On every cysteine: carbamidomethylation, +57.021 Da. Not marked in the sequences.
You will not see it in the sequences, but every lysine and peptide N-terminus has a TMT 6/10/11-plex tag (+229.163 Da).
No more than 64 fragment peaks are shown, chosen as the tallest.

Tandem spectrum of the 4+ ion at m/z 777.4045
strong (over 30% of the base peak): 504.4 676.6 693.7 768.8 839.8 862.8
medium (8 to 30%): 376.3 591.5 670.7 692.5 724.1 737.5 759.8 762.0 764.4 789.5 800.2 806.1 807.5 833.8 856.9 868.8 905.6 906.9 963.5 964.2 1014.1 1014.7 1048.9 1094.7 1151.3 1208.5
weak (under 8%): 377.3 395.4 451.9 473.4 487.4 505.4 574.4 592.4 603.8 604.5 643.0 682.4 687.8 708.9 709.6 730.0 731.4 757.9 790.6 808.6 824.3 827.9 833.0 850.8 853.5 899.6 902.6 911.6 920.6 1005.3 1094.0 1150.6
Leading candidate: SAPSPASEIHPLTFFNTCLDTSQK
Estimated confidence: secure
Modifications: only the fixed ones; Chemical formula: C132[13C]8H218N32[15N]2O43S; Calculated mass: 3105.5847 Da; Precursor mass error: +1.4 ppm; Intensity explained: 28%; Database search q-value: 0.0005; Protein: DNA-binding protein SMUBP-2 (IGHMBP2, P38935); Protein positions: 174-197; Species: Homo sapiens; Measured neutral mass: 3105.589 Da
Marked peaks: 376.3 y_1 | 377.3 y_1 M+1 | 487.4 y_2-NH3 | 504.4 y_2 | 505.4 y_2 M+1 | 591.5 y_3 | 592.4 y_3 M+1 | 692.5 y_4 | 708.9 b_12^2 | 759.8 b_13^2 | 789.5 y_5-H2O | 807.5 y_5 | 808.6 y_5 M+1 | 833.0 b_14^2 | 906.9 b_15^2 | 920.6 y_6 | 963.5 b_16^2 | 1014.1 b_17^2 | 1094.0 b_18^2 | 1208.5 b_20^2

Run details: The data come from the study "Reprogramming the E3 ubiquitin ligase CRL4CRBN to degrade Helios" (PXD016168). Taxonomy: Homo sapiens. Sample conditions: run type: fraction series; strain: Jurkat; material: cells; health: T-cell acute lymphoblastic leukemia cell line; time: 4 hours; tmt channels: vehicle (DMSO) x3, ALV1 1 µM, ALV2 1 µM; fraction: 14. Protease for the digest: trypsin. These are CID spectra acquired on Orbitrap Fusion Lumos. Fragment tolerance: 0.5 m/z.